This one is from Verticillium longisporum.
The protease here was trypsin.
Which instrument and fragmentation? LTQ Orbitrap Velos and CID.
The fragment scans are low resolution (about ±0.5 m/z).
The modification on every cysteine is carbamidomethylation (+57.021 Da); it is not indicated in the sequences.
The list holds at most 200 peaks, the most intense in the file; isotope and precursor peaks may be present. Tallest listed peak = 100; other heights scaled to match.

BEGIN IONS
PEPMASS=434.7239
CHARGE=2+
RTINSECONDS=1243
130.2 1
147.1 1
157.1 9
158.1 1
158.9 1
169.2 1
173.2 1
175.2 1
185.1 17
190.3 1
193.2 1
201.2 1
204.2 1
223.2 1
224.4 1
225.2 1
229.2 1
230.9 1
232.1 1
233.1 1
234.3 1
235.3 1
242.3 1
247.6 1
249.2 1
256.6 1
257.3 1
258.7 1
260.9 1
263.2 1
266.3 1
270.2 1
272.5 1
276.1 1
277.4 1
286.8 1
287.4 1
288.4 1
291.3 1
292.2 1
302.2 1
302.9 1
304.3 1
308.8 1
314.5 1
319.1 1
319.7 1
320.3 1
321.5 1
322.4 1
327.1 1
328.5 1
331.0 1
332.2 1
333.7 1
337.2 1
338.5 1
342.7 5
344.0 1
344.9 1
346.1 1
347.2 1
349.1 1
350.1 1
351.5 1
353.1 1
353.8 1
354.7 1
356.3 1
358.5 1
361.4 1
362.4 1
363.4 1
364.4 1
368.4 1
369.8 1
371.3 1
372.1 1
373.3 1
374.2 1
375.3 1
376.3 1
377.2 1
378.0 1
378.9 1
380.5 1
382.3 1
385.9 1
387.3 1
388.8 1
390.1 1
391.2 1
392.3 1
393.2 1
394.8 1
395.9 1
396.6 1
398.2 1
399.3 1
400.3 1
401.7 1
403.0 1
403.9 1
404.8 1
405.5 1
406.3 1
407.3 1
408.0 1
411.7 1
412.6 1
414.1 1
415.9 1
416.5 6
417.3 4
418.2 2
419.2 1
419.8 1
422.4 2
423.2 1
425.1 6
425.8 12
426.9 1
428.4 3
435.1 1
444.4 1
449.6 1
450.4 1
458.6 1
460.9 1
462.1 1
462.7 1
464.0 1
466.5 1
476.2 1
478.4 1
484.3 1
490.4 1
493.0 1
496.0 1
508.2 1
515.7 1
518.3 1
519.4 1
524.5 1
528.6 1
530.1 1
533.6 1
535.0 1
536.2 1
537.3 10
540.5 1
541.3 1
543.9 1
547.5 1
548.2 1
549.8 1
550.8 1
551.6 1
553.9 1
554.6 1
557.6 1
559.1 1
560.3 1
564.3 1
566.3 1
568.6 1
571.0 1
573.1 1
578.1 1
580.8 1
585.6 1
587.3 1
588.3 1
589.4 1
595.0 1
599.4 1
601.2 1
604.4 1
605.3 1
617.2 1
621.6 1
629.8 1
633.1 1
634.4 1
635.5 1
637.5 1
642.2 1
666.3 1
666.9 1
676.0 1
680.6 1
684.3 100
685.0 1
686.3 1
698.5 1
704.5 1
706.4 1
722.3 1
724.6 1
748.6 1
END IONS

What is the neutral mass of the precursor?
The value is 867.433 Da, the product of (m/z − 1.00728) and 2.

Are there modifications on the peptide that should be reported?
Nope.

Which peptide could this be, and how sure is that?
AIFSESSK
Certainty: confident, 99%

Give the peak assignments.
- 684.3: y_6
- 185.1: b_2
- 425.8: p-H2O++
- 537.3: y_5
- 157.1: a_2
- 342.7: y_6++

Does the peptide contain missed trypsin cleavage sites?
Count: 0.

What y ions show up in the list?
y5 and y6.

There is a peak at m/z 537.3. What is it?
That peak, m/z 537.3, is y_5: the last 5 residues (SESSK), charge 1+.